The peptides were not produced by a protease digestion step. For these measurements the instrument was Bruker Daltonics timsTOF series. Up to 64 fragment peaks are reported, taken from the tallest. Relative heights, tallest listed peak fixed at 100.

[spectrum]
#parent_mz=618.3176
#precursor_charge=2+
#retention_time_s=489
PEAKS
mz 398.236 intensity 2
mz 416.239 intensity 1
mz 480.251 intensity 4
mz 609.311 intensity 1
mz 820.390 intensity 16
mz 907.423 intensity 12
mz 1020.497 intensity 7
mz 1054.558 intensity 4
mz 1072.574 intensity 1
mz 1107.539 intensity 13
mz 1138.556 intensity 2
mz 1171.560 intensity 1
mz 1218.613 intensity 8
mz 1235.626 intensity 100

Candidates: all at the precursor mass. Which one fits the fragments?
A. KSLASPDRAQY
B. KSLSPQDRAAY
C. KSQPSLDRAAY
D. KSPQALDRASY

Option B: KSLSPQDRAAY. b and y ions that find a matching peak: 4 for A, 6 for B, 4 for C and 3 for D.

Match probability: 0.99
Fragment ions:
1235.63: parent
820.39: y7
1107.54: y10
907.42: y8
1020.50: y9
1054.56: b10
480.25: y4
398.24: b4-H2O
609.31: parent-H2O²⁺